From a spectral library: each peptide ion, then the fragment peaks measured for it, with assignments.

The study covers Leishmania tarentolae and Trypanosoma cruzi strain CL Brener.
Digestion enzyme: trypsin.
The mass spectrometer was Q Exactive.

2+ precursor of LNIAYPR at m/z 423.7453
70.066 3 P immonium
71.086 6
85.102 3
86.097 100 L/I immonium
105.034 6
120.081 2
136.076 3 Y immonium
141.103 2
175.119 11 y1
175.977 2
183.113 16
200.140 16 a2
211.108 14 b2-NH3
228.134 60 b2
239.971 3
252.007 2
255.145 18 y2-NH3
265.961 2
270.019 2
272.172 15 y2
296.197 15
299.173 3 int(NIA)
303.981 9
304.113 4
318.792 3
321.989 3
322.213 5
323.815 3
324.192 3 b3-NH3
336.803 3
341.218 3 b3
350.176 3
367.234 6
379.979 3
418.209 4 y3-NH3
435.235 31 y3
506.273 55 y4
619.357 28 y5
716.374 3 y6-NH3
733.401 9 y6
Reliability: 99%

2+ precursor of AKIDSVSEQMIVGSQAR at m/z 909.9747
129.103 26
153.416 12
156.009 13
200.142 18 b2
518.272 54 y5
617.341 23 y6
861.468 19 y8
900.972 18 precursor-H2O²⁺
989.523 24 y9
1205.605 100 y11
1304.688 18 y12
1391.705 24 y13
1506.740 25 y14
1619.824 22 y15
Reliability: 99%

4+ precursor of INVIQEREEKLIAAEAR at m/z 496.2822
177.113 8
185.166 13
186.125 32
211.109 8 b2-NH3
214.119 9
228.135 30 b2
246.157 24 y2
248.902 31
264.874 10
308.810 32
316.797 9
318.793 57
326.821 13
334.809 11
336.804 91
352.099 9
363.793 27
370.915 51
379.086 41
380.826 17
381.802 45
389.936 23
408.739 11
408.897 8
424.734 9
426.746 21
436.735 12
440.725 26
442.740 100
446.239 23 y4
478.934 8
517.277 76 y5
554.817 8
611.839 8
630.361 69 y6
743.446 14 y7
763.414 9 y13-NH3²⁺
771.921 45 y13²⁺
828.455 54 y14²⁺
913.479 11
Reliability: 99%

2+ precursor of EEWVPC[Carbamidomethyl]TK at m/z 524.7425
84.045 5 E-H2O immonium
85.011 4
85.102 7
102.056 6 a1
105.034 8
129.103 3 y1-H2O
159.092 47 W immonium
187.087 15
195.077 5
205.957 9
210.026 6
213.088 5
230.096 3 int(PC[Carbamidomethyl]-CO)
230.150 2 y2-H2O
231.098 14 a2
241.082 7 b2-H2O
241.134 3
248.161 6 y2
258.091 14 int(PC[Carbamidomethyl])
258.161 12
263.945 3
265.961 5
268.130 3
299.000 4
317.011 17
318.792 4
333.006 2
336.804 5
359.139 6 int(PC[Carbamidomethyl]T)
370.915 6
399.169 6
408.191 9 y3
414.235 3
425.144 3
427.162 17 b3-H2O
445.172 3 b3
487.238 5 y4-H2O
505.245 100 y4
604.314 12 y5
790.395 5 y6
Reliability: 99%